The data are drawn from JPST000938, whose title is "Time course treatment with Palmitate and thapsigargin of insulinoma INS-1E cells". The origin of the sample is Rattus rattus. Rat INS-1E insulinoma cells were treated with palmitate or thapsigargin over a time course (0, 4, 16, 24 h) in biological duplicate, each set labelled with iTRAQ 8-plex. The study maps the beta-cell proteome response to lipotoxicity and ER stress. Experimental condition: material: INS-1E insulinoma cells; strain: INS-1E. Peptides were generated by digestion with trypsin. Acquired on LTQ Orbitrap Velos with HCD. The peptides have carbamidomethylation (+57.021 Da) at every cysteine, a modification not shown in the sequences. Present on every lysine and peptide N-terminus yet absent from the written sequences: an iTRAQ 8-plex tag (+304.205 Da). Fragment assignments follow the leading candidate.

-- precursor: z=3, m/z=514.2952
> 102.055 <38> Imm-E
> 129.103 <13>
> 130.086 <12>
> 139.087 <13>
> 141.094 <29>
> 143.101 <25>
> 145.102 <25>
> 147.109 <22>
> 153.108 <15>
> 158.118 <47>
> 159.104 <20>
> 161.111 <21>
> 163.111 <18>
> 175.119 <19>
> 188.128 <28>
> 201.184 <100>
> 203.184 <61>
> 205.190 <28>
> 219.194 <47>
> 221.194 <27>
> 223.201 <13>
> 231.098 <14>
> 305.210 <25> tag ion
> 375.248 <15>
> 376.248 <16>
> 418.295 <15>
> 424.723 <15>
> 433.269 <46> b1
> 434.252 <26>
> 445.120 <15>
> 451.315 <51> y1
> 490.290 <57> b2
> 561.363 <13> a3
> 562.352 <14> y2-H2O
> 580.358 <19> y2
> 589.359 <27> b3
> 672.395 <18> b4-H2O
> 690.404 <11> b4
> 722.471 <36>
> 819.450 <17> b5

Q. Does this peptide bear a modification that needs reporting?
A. No, none.

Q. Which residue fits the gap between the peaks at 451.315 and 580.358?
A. The spacing of 129.043 matches glutamate (E), whose residue mass is 129.043.

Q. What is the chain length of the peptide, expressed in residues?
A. Residue count: 9.

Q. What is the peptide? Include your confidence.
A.
1) QGVTEAAEK | almost certain, 99%

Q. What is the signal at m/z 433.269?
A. The m/z 433.269 peak is b1, meaning the first residue (Q), charge 1+.

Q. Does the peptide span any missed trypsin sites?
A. None.

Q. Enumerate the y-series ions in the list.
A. y1 and y2.